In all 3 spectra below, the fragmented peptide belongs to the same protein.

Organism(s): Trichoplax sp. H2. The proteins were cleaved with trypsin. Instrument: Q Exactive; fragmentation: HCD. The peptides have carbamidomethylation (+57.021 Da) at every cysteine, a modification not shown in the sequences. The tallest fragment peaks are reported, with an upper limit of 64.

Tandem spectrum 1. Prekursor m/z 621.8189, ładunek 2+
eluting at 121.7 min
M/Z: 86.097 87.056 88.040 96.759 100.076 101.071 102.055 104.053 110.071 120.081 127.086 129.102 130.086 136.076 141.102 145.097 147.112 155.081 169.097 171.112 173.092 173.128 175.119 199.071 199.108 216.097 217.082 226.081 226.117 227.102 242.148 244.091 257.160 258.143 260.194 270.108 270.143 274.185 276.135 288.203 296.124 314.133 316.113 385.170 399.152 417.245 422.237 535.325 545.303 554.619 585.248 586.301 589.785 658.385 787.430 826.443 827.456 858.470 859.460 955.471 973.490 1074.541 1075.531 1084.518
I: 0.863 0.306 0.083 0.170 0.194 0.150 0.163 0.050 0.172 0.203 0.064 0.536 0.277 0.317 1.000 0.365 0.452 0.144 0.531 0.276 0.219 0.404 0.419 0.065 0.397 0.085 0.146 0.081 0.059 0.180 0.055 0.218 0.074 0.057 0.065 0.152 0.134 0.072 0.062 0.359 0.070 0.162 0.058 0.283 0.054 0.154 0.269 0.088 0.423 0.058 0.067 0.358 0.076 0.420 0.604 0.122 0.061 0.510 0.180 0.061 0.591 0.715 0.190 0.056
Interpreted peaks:
y_1 175.119
y_2 288.203
y_3 417.245
y_4 545.303
y_5 658.385
y_6 787.430
y_7 858.470
y_8 973.490
y_9 1074.541
y_10(2+) 586.301
b_2 169.097
b_3 270.143
b_4 385.170
b_6 585.248
a_2 141.102
a_3 242.148
int PT-CO 171.112
int TD-H2O 199.071
int PT 199.108
int TD 217.082
int PTD-H2O 296.124
int PTD 314.133
int DAE 316.113
imm(L/I) 86.097
imm(D) 88.040
imm(Q) 101.071
imm(E) 102.055
Likeliest peptide: APTDAEIQELR - high

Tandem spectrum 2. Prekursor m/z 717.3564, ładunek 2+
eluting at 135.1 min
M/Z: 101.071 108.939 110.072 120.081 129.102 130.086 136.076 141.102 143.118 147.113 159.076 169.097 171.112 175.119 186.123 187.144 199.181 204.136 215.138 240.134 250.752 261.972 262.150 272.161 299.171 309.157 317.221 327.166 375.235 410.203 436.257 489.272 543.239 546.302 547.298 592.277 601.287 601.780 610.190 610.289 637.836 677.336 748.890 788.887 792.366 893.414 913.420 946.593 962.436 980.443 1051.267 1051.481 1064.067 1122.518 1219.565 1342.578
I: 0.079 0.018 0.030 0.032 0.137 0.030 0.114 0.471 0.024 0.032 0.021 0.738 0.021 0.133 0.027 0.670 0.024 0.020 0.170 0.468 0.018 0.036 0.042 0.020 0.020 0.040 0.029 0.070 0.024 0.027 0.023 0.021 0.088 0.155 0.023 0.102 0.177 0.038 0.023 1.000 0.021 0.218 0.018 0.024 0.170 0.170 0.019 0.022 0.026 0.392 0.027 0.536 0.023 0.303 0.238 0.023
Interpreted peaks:
y_1 175.119
y_2 262.150
y_3 375.235
y_4 489.272
y_5 546.302
y_6 677.336
y_7 792.366
y_8 893.414
y_9 980.443
y_10 1051.481
y_11 1122.518
y_12 1219.565
y_12(2+) 610.289
b_2 215.138
y_9-H2O 962.436
y_12-H2O(2+) 601.287
y_12-NH3(2+) 601.780
b_5-H2O 436.257
a_2 187.144
int PA-CO 141.102
int AS 159.076
int PA 169.097
int PAA 240.134
int PAAS 327.166
int PAASTD 543.239
Likeliest peptide: TLPAASTDMGNISR - high

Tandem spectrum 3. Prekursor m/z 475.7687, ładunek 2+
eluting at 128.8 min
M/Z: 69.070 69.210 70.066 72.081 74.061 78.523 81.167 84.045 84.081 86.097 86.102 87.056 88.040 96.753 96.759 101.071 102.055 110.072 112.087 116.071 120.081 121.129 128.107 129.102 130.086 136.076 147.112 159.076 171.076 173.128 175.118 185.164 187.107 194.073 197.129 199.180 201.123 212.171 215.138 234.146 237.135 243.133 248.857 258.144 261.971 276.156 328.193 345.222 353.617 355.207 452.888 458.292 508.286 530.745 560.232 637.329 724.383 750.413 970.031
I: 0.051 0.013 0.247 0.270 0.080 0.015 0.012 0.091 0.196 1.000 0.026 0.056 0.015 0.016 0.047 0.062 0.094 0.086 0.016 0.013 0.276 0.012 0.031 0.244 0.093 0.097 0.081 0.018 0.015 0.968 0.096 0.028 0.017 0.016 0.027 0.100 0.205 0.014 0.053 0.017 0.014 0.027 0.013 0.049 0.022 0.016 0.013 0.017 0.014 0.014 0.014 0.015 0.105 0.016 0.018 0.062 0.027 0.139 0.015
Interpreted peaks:
y_1 175.118
y_3 345.222
y_4 508.286
y_5 637.329
y_6 750.413
b_2 201.123
y_3-NH3 328.193
a_1 74.061
a_2 173.128
int LE-CO 215.138
int LE 243.133
imm(V) 72.081
imm(E-H2O) 84.045
imm(L/I) 86.097
imm(E) 102.055
imm(R-NH3) 112.087
imm(Y) 136.076
Likeliest peptide: TVLEYGIR - high

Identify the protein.
Peptidase M20 domain-containing protein 2 (TRIADDRAFT_19407, B3RLE5, Trichoplax adhaerens).

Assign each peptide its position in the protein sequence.
TVLEYGIR (237-244), APTDAEIQELR (245-255), TLPAASTDMGNISR (317-330).

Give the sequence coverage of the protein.
8% (33 of 399 residues).